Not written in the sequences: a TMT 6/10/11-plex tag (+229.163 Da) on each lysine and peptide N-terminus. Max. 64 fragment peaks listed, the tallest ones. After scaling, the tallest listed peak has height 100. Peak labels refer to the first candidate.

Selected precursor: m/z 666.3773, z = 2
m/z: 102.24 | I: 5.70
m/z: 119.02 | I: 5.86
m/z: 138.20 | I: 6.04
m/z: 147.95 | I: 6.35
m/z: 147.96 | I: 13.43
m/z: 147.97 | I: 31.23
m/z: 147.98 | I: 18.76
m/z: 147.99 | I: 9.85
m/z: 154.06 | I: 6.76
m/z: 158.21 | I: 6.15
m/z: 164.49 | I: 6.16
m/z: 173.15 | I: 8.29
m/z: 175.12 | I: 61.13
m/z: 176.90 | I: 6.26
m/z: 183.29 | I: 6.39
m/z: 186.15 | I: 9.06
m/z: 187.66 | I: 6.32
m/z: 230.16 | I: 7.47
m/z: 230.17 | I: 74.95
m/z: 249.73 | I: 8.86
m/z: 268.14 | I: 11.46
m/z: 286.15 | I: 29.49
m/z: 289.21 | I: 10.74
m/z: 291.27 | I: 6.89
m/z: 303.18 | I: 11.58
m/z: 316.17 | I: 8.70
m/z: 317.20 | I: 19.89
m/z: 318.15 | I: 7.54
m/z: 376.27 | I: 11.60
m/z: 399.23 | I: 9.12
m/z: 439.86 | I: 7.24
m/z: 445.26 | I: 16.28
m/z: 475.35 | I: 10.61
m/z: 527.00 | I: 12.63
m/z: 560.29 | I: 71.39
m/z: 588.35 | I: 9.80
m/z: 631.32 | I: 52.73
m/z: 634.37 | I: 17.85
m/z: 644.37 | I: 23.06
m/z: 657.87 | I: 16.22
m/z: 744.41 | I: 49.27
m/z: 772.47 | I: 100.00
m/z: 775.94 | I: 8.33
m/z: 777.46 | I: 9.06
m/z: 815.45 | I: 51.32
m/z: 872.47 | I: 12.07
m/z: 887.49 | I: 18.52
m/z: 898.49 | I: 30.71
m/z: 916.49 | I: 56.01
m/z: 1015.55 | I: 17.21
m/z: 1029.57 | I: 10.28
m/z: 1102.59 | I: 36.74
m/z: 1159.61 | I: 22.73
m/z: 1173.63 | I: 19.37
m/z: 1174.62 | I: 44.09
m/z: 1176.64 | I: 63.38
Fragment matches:
m/z 772.47: y7
m/z 230.17: tag ion
m/z 560.29: b3
m/z 175.12: y1
m/z 916.49: b7
m/z 631.32: b4
m/z 815.45: b6
m/z 744.41: b5
m/z 898.49: b7-H2O
m/z 286.15: y2-NH3
m/z 317.20: b1
m/z 887.49: y8
m/z 1015.55: y9
m/z 445.26: b2
m/z 657.87: p-NH3 2+
m/z 303.18: y2
m/z 289.21: a1
m/z 1029.57: b8
m/z 588.35: y5
m/z 399.23: y3-NH3
Peptide call: SQDALATIQR
P(correct): 99%
Could also be: none in contention
Mods: only the fixed ones
Molecular formula: C53[13C]4H99N16[15N]O19
Monoisotopic mass: 1330.7408 Da
Cleavages seen: 9 of 9
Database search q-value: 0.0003
Taxon: Canis lupus
Precursor neutral mass: 1330.740 Da
Order not fixed by the main ion series: none

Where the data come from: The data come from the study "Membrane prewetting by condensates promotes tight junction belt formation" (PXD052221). This one is from Canis lupus familiaris. The peptides come from proteins digested with trypsin. Instrument | Orbitrap Fusion Lumos.